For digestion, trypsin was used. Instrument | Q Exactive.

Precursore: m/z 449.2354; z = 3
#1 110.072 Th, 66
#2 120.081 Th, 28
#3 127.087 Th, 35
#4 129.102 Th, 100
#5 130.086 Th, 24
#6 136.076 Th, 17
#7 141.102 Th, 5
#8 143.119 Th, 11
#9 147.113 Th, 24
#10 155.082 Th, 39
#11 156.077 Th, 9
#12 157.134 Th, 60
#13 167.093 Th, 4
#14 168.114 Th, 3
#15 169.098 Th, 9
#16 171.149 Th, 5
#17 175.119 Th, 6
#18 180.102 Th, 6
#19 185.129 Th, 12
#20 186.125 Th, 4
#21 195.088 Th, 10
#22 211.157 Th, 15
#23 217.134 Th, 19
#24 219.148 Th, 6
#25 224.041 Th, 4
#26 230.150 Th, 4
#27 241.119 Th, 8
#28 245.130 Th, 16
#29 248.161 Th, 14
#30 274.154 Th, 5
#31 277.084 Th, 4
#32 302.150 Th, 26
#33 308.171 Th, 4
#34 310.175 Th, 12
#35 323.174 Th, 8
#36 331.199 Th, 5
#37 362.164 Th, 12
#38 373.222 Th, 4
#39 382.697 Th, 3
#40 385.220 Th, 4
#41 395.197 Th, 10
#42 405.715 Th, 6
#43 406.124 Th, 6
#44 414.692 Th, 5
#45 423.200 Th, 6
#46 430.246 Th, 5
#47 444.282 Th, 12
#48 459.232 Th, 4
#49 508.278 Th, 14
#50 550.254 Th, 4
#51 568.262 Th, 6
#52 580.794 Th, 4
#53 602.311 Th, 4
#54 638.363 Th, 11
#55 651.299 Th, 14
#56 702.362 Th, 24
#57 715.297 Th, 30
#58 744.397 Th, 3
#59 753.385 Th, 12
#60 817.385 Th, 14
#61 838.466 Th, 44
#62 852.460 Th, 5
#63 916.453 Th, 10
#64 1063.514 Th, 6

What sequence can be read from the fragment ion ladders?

The precursor's neutral mass is 1344.684 Da, given m/z 449.2354 and charge 3+.

Reading the y ions from the C-terminus, with water plus a proton (19.018) as the start:
y1 147.113: +128.095 = K
y2 248.161: +101.048 = T
y3 395.197: +147.036 = M(+15.99)
y4 508.278: +113.081 = L/I
y6 702.362: +194.084 = possibly G + H
y7 817.385: +115.023 = D
y8 916.453: +99.068 = V
y9 1063.514: +147.061 = F
Subtracting the last y ion from MH+: 282.18 = unidentified residues

Reading the b ions from the N-terminus, with a proton (1.007) as the start:
b2 186.125: +185.118 = possibly G + K
b4 430.246: +244.121 = possibly F + P, or L/I + M

b 186.125 plus y 1063.514 differs from the neutral mass plus two protons by 97.06 = P

Result: {185.118}PFVD{194.084}LM[+15.9949]TK, incomplete where a mass is shown. L is written for L/I.

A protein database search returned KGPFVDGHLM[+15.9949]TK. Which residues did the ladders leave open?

185.118 = KG (calculated 185.116)
194.084 = GH (calculated 194.080)
Whole peptide: calculated 1344.686 Da, measured 1344.684.

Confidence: 99%
Fragment assignments:
147.113 y1+ +K
248.161 y2+ +T
395.197 y3+ +M[+15.9949]
508.278 y4+ +L
323.174 y5++ +H
702.362 y6+ +G
817.385 y7+ +D
916.453 y8+ +V
1063.514 y9+ +F
580.794 y10++ +P
186.125 b2+ +KG
430.246 b4+ +PF
129.102 y1-H2O+
130.086 y1-NH3+
230.150 y2-H2O+
331.199 y3-CH4SO+
444.282 y4-CH4SO+
638.363 y6-CH4SO+
852.460 y8-CH4SO+
168.114 b2-H2O+
169.098 b2-NH3+
302.150 internal-GPF
308.171 internal-GHL
423.200 internal-DGHL
110.072 immonium H
120.081 immonium F